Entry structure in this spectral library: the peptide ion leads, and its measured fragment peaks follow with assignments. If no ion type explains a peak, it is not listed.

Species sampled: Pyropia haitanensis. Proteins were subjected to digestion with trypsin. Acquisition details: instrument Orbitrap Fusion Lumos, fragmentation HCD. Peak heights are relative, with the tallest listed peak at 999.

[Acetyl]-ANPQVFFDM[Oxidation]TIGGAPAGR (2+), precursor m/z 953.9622
- 175.1214 (117) = y1
- 226.1193 (797) = int(GAP)
- 232.1399 (113) = y2
- 400.2314 (634) = y4
- 436.1855 (162) = b4-17
- 453.2099 (336) = b4
- 472.2570 (113) = int(PQVF)
- 528.2869 (175) = y6
- 552.2861 (429) = b5
- 585.3171 (464) = y7
- 799.4293 (149) = y9
- 997.5111 (267) = y11-64
- 1144.5762 (391) = y12-64
- 1208.5618 (271) = y12
- 1291.6544 (999) = y13-64
- 1355.6477 (469) = y13
- 1390.7144 (198) = y14-64
- 1454.7285 (130) = y14
Certainty: near certain